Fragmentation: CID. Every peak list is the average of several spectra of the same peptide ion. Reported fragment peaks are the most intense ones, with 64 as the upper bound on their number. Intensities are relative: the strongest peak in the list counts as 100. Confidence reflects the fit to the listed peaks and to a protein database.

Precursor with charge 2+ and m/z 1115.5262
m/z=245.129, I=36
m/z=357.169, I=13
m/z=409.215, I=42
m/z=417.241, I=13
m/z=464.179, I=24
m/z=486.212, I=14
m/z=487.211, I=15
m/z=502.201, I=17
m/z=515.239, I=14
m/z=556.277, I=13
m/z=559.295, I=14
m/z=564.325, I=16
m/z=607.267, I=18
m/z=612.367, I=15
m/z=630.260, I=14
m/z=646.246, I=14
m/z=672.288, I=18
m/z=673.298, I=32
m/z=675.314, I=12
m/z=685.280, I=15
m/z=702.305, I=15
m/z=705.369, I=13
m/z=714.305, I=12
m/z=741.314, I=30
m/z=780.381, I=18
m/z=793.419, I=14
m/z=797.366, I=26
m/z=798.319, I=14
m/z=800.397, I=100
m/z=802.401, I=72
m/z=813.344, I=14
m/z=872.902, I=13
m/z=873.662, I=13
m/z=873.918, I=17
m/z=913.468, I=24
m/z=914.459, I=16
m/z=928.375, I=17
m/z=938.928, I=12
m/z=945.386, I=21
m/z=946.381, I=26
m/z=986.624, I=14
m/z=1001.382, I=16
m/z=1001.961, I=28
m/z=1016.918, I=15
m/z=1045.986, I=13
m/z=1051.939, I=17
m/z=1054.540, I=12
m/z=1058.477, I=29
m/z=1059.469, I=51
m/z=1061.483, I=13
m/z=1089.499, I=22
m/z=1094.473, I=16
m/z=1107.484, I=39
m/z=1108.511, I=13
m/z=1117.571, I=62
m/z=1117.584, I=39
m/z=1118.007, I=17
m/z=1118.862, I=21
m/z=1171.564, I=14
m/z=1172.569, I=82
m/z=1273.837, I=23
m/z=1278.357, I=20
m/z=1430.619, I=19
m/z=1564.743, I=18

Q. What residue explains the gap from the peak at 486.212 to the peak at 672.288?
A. The two peaks differ by 186.076; this matches tryptophan (W), residue mass 186.079.

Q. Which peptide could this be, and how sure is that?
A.
1) DLQEWSGEIGSDIPFFFSR (confidence 99%)

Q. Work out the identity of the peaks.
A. 245.129 [y2-NH3] | 357.169 [b3] | 409.215 [y3] | 486.212 [b4] | 556.277 [y4] | 672.288 [b5] | 741.314 [b6-H2O] | 798.319 [b7-H2O] | 800.397 [y6] | 872.902 [y15²⁺] | 913.468 [y7] | 914.459 [y7 isotope] | 928.375 [b8-NH3] | 945.386 [b8] | 1058.477 [b9] | 1172.569 [y10] | 1430.619 [b13]

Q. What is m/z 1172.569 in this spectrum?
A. mz=1172.569; ion=y10; description=the last 10 residues (GSDIPFFFSR), charge 1+

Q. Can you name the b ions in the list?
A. b3, b4, b5, b8, b9 and b13.

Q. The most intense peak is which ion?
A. The m/z 800.397 peak is y6, meaning the last 6 residues (PFFFSR), charge 1+.